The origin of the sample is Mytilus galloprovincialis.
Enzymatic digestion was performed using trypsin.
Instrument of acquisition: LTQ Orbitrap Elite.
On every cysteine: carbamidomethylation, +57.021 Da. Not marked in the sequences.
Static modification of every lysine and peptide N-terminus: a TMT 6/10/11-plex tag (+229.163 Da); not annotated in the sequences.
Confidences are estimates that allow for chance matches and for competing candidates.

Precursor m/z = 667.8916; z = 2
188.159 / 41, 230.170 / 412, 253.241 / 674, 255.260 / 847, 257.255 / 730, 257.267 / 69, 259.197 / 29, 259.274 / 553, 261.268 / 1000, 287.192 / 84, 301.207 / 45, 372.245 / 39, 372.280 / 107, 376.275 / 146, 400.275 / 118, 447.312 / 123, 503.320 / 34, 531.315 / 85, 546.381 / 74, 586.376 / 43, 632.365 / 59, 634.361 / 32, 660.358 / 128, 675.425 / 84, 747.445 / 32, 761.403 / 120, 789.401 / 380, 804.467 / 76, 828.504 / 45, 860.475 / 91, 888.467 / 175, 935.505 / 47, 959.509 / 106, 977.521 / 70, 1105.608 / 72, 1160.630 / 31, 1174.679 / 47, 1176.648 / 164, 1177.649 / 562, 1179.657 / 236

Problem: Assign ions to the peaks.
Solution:
- y1, 376.275
- y2, 447.312
- y3, 546.381
- y4, 675.425
- y5, 804.467
- y6, 935.505
- b1, 287.192
- b2, 400.275
- b3, 531.315
- b4, 660.358
- b5, 789.401
- b6, 888.467
- b7, 959.509
- a1, 259.197
- a2, 372.280
- a3, 503.320
- a4, 632.365
- a5, 761.403
- a6, 860.475
- cleaved tag, 230.170

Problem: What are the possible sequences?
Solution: GLMEEVAK
Match probability: 0.99
Probable co-eluting peptide: AATLLEEK (2+), giving b2 372.245, b4 586.376, y3 634.361, y4 747.445, b6 828.504